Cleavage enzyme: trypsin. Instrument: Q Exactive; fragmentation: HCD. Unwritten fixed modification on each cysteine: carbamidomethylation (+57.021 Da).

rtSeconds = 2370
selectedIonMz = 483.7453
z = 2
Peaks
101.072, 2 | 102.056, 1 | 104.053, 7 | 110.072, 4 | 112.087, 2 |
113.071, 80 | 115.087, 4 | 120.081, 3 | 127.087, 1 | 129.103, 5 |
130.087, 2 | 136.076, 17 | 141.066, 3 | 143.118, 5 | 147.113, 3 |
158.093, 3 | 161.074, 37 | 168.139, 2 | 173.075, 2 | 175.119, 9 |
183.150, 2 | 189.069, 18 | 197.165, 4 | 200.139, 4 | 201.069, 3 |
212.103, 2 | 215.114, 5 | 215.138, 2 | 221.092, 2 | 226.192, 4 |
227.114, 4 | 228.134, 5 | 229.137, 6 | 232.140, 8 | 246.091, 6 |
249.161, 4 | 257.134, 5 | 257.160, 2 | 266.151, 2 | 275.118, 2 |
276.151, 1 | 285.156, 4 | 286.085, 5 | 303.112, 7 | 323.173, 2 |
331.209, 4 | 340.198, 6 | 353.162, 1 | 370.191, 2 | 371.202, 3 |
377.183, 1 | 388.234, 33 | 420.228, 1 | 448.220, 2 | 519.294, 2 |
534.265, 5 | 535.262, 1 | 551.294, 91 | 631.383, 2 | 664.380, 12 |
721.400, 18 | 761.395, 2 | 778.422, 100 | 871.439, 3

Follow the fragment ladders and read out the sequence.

For the precursor at m/z 483.7453 in charge state 2+, the neutral mass is 965.476 Da.

y ladder as read from the C-terminus, with water plus a proton (19.018) as the base:
y1 175.119: +156.101 = R
y2 232.140: +57.021 = G
y3 331.209: +99.069 = V
y4 388.234: +57.025 = G
y5 551.294: +163.060 = Y
y6 664.380: +113.086 = L/I
y7 721.400: +57.020 = G
y8 778.422: +57.022 = G
Mass difference, last y ion to MH+: 188.06 = a gap that may be G + M, or S + T (this step gives no order)

b ions: N-terminus first, starting mass one proton (1.007):
b2 189.069: +188.062 = a gap that may be G + M, or S + T (this step gives no order)
b3 246.091: +57.022 = G
b4 303.112: +57.021 = G

These steps get as far as <gap 188.062>GGLYGVGR, leaving the gaps open. L is written for L/I.

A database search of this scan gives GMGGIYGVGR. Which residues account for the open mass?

188.062: GM, 188.062 by calculation
Peptide mass: 965.475 Da (calculated).

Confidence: fairly high
Also possible: GMGGLYGVGR (very low)
Identified fragments (first sequence):
* 175.119 = y1
* 232.140 = y2
* 331.209 = y3
* 388.234 = y4
* 551.294 = y5
* 276.151 = y5++
* 664.380 = y6
* 721.400 = y7
* 778.422 = y8
* 189.069 = b2
* 246.091 = b3
* 303.112 = b4
* 158.093 = y1-NH3
* 215.114 = y2-NH3
* 371.202 = y4-NH3
* 534.265 = y5-NH3
* 761.395 = y8-NH3
* 161.074 = a2
* 275.118 = a4
* 221.092 = int YG
* 228.134 = int GGI
* 377.183 = int YGVG
* 104.053 = imm. M
* 112.087 = imm. R-NH3
* 136.076 = imm. Y